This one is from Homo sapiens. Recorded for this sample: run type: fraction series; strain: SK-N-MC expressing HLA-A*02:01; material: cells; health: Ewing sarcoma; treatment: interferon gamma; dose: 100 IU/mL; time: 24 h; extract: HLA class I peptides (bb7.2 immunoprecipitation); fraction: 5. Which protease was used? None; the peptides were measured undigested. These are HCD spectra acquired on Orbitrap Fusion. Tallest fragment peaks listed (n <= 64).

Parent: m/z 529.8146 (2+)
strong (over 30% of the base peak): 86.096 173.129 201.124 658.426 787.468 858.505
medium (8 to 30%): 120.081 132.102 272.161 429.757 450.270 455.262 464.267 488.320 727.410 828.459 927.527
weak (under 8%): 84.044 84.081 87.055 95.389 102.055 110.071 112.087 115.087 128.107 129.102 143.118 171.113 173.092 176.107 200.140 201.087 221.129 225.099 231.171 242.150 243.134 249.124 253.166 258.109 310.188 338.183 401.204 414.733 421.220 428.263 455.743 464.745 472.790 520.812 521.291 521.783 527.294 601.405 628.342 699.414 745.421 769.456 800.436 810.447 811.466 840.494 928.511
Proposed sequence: SLAEGLRTVL
Confidence: 0.99
PTMs: none
Molecular formula: C46H83N13O15
Calculated monoisotopic mass: 1057.6132 Da
Precursor error: +1.4 ppm
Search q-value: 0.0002
From protein: 2'-5'-oligoadenylate synthase 3 (OAS3, Q9Y6K5)
Position in protein: 247-256
Organism: Homo sapiens
Residues whose order the peaks leave open: S1-L2
Labelled peaks: E-H2O immonium = 84.044, L/I immonium = 86.096, E immonium = 102.055, R-NH3 immonium = 112.087, y1 = 132.102, GL-CO internal = 143.118, GL internal = 171.113, AE-CO internal = 173.092, a2 = 173.129, AE internal = 201.087, b2 = 201.124, y2 = 231.171, AEG internal = 258.109, b3 = 272.161, b4 = 401.204, b8++ = 414.733, GLRT internal = 428.263, y8++ = 429.757, b9-H2O++ = 455.262, b9++ = 464.267, y4 = 488.320, precursor-H2O++ = 520.812, y5 = 601.405, y6 = 658.426, a7 = 699.414, b7 = 727.410, y7-H2O = 769.456, y7 = 787.468, b8-H2O = 810.447, b8 = 828.459, y8-H2O = 840.494, y8 = 858.505, b9 = 927.527